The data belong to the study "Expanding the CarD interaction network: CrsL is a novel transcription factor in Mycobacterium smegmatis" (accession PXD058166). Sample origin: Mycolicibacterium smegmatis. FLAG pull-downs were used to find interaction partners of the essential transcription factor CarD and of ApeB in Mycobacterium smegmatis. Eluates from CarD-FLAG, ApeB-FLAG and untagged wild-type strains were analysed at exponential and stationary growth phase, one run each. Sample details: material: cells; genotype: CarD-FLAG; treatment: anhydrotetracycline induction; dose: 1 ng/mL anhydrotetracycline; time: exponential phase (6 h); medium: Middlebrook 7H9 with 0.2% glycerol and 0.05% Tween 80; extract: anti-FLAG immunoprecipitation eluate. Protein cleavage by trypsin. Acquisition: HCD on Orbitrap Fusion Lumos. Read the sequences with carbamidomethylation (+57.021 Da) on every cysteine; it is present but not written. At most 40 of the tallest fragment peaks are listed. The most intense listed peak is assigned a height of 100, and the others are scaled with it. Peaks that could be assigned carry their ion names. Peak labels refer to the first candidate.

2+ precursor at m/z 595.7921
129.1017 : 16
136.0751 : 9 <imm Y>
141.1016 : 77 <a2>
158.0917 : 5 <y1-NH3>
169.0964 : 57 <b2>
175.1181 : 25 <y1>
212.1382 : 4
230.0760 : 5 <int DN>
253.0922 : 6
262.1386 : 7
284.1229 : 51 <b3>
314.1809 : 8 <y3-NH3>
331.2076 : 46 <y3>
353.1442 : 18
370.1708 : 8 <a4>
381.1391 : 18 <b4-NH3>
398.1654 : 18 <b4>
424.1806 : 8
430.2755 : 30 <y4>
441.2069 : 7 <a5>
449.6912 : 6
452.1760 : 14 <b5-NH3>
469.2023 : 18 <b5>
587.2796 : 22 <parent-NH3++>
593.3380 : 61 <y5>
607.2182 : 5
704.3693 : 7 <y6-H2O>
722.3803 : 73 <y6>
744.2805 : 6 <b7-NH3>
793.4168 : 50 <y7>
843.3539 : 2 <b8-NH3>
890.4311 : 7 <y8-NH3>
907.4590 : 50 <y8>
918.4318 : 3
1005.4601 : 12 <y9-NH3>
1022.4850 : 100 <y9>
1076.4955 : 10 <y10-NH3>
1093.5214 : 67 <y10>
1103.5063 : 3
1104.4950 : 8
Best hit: PADNAEYVGVR - 0.99
PTMs: none
Molecular formula: C51H79N15O18
Mass error: -2.6 ppm
Matched intensity: 91%
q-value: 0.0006
Protein's organism: Mycolicibacterium smegmatis
Specificity: one end was not made by the enzyme
Order not fixed by the main ion series: G9-V10